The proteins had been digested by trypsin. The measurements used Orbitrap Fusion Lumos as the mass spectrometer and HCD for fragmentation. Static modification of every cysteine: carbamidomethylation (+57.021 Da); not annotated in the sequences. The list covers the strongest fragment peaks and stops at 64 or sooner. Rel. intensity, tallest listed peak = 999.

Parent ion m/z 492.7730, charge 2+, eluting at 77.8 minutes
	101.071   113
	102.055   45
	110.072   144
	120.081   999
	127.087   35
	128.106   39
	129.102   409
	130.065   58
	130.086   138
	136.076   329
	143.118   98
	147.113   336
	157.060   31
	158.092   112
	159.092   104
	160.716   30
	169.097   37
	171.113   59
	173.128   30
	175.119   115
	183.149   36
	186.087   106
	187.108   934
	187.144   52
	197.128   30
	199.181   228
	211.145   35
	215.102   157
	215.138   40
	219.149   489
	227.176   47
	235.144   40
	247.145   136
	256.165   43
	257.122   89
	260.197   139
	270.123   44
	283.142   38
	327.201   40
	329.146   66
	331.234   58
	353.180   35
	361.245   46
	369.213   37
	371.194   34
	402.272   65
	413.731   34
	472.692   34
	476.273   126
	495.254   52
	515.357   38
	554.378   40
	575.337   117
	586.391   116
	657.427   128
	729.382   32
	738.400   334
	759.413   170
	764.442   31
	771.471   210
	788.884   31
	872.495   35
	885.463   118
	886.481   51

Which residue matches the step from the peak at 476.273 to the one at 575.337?
Difference 99.064, in line with valine (V) (residue mass 99.068).

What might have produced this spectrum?
  VFYVDTLK (confidence 0.99)

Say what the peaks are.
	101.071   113 [?]
	102.055   45 [?]
	110.072   144 [?]
	120.081   999 [F immonium]
	127.087   35 [?]
	128.106   39 [?]
	129.102   409 [y1-H2O]
	130.065   58 [?]
	130.086   138 [y1-NH3]
	136.076   329 [Y immonium]
	143.118   98 [?]
	147.113   336 [y1]
	157.060   31 [?]
	158.092   112 [?]
	159.092   104 [?]
	160.716   30 [?]
	169.097   37 [?]
	171.113   59 [?]
	173.128   30 [?]
	175.119   115 [?]
	183.149   36 [?]
	186.087   106 [?]
	187.108   934 [?]
	187.144   52 [internal-TL-CO]
	197.128   30 [internal-TL-H2O]
	199.181   228 [?]
	211.145   35 [?]
	215.102   157 [?]
	215.138   40 [internal-TL]
	219.149   489 [a2]
	227.176   47 [?]
	235.144   40 [?]
	247.145   136 [b2]
	256.165   43 [?]
	257.122   89 [?]
	260.197   139 [y2]
	270.123   44 [?]
	283.142   38 [?]
	327.201   40 [?]
	329.146   66 [?]
	331.234   58 [?]
	353.180   35 [?]
	361.245   46 [y3]
	369.213   37 [?]
	371.194   34 [?]
	402.272   65 [?]
	413.731   34 [?]
	472.692   34 [?]
	476.273   126 [y4]
	495.254   52 [?]
	515.357   38 [?]
	554.378   40 [?]
	575.337   117 [y5]
	586.391   116 [?]
	657.427   128 [?]
	729.382   32 [?]
	738.400   334 [y6]
	759.413   170 [?]
	764.442   31 [?]
	771.471   210 [?]
	788.884   31 [?]
	872.495   35 [?]
	885.463   118 [y7]
	886.481   51 [?]
Further peaks fit a co-eluting peptide: DVNAAIAAIK, 2+, precursor 493.29. Ions: b2 215.10, b3 329.15, y3 331.23, y4 402.27, y5 515.36, y6 586.39, y7 657.43, y8 771.47